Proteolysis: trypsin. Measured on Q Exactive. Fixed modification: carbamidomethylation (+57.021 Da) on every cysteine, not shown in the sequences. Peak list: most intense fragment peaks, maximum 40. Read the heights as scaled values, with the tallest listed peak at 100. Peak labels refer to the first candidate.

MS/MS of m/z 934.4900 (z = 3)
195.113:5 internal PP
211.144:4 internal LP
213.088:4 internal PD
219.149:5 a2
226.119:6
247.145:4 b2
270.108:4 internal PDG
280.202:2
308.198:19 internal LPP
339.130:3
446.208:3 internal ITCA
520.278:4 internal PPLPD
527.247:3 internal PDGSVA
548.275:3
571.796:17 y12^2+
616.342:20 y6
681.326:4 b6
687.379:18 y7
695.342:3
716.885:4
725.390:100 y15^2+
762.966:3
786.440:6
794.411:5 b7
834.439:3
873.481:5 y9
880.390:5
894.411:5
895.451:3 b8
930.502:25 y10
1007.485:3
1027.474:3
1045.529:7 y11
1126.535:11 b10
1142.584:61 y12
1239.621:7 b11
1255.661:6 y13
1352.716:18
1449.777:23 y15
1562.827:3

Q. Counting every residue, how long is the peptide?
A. Number of residues: 27.

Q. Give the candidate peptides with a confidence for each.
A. FVVGDYITCAILPPLPDGSVAPASSVR (very high, 99%)

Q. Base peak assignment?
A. The peak at m/z 725.390 is the ion y15^2+, which here means the last 15 residues (PPLPDGSVAPASSVR), charge 2+.

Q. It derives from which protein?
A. Histone deacetylase complex subunit SAP18 (FUG_LOCUS477613, A0A4U9ERS0, Gibberella zeae), residues 141 to 167.

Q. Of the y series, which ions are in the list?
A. y6, y7, y9, y10, y11, y12, y13 and y15.